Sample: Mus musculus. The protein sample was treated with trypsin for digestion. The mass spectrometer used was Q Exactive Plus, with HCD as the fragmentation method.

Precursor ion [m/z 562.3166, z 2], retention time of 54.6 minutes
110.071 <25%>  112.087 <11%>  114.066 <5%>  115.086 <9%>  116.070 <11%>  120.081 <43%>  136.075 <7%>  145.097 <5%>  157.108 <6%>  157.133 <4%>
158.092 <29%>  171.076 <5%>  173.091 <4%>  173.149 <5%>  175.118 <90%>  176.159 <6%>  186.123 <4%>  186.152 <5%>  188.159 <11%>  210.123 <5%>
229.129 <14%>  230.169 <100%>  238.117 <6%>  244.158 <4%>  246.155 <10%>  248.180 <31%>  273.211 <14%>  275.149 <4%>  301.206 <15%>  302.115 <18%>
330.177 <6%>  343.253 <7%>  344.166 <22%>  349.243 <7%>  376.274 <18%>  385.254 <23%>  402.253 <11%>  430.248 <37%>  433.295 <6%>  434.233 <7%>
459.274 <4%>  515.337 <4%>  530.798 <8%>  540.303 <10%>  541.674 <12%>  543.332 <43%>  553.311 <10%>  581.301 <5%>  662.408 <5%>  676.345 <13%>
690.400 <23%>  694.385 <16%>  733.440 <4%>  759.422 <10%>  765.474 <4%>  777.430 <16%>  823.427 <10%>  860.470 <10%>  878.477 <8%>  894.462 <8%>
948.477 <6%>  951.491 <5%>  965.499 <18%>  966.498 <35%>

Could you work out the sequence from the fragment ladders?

Precursor: m/z 562.3166; charge: 2+; neutral mass: 1122.619 Da.

The y series is read from the C-terminus and starts from water plus a proton (19.018):
y1 175.118: +156.100 = R
y2 246.155: +71.037 = A
y4 434.233: +188.078 = a gap that could be G + M, or S + T
y5 581.301: +147.068 = F
y6 694.385: +113.084 = L/I
y7 823.427: +129.042 = E
Last y -> MH+ (whole peptide): 300.20 = A with the terminal +229.16

For the b series, read from the N-terminus and start from a proton (1.007):
b1 301.206: +300.199 = A with the terminal +229.16
b2 430.248: +129.042 = E
b3 543.332: +113.084 = L/I
b4 690.400: +147.068 = F
b5 777.430: +87.030 = S
b6 878.477: +101.047 = T
Beyond the last b ion, up to the whole peptide (MH+, less water): 227.14 = a gap that could be A + R, or L/I + N, or Q + V

The match is (tmt)-AELFSTAR (calculated mass 1122.624 Da). Telling L from I takes more than these masses.

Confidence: 0.99
What each peak is:
* 112.087 = imm(R-NH3)
* 120.081 = imm(F)
* 145.097 = int. TA-CO
* 157.108 = y1-H2O
* 158.092 = y1-NH3
* 173.091 = int. TA
* 175.118 = y1
* 229.129 = y2-NH3
* 230.169 = tag ion
* 246.155 = y2
* 273.211 = a1
* 301.206 = b1
* 330.177 = y3-NH3
* 402.253 = a2
* 430.248 = b2
* 434.233 = y4
* 515.337 = a3
* 543.332 = b3
* 553.311 = prec-H2O^2
* 581.301 = y5
* 662.408 = a4
* 690.400 = b4
* 694.385 = y6
* 759.422 = b5-H2O
* 777.430 = b5
* 823.427 = y7
* 860.470 = b6-H2O
* 878.477 = b6